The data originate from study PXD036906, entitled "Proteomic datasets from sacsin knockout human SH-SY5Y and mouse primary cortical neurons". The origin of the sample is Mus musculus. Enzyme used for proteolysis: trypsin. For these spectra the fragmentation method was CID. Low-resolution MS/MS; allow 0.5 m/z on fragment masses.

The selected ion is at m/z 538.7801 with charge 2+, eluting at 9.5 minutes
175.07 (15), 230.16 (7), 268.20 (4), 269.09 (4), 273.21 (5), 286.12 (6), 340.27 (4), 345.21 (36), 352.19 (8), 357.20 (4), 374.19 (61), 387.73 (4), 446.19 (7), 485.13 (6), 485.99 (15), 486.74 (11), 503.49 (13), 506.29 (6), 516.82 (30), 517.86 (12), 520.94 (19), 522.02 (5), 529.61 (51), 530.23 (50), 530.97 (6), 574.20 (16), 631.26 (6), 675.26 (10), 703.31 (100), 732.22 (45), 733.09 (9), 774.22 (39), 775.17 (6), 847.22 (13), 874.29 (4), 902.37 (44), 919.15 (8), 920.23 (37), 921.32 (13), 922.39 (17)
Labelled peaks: [(175.07, "y1+ +R"), (374.19, "y3+ +AQ"), (631.26, "y5+ +QE"), (732.22, "y6+ +T"), (345.21, "b1+ +(+229.16)-D"), (446.19, "b2+ +T"), (574.20, "b3+ +Q"), (703.31, "b4+ +E"), (774.22, "b5+ +A"), (902.37, "b6+ +Q"), (286.12, "y2-NH3+"), (357.20, "y3-NH3+"), (485.13, "y4-H2O+"), (675.26, "a4+"), (529.61, "p-H2O++"), (733.09, "y6+ M+1"), (775.17, "b5+ M+1")]
Assignment: (+229.16)-DTQEAQR - 99%
PTMs: a TMT 6/10/11-plex tag on the N-terminus
Formula: C40[13C]4H74N13[15N]O17
Calculated mass: 1075.5461 Da
Mass error: -0.4 ppm
Cleavages seen: 6 of 6
Protein's organism: Mus musculus